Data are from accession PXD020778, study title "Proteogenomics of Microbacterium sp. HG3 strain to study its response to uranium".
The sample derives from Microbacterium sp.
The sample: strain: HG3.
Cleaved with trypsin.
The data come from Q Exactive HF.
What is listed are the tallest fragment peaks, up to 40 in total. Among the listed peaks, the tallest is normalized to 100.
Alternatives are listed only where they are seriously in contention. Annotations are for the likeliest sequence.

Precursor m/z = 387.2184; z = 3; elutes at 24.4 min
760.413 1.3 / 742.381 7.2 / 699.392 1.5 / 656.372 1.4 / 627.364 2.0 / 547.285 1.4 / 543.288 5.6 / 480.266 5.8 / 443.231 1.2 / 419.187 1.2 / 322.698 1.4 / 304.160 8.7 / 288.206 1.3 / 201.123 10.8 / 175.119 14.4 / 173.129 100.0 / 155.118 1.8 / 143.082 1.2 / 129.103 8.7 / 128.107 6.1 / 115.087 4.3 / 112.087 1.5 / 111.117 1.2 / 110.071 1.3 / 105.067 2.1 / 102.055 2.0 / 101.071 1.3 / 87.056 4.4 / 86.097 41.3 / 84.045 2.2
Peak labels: 84.045 imm(E-H2O), 86.097 imm(L/I), 102.055 imm(E), 112.087 imm(R-NH3), 173.129 a2, 175.119 y1, 201.123 b2, 304.160 y2, 322.698 y5(2+), 443.231 y3-NH3, 480.266 y8(2+), 742.381 y6-NH3
Candidate peptides:
  SITVDAIRER 90%
Modifications: none
Intensity explained: 80%
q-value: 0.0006
Measured neutral mass: 1158.633 Da
Order not fixed by the main ion series: S1-I2, T3-D5, A6-R8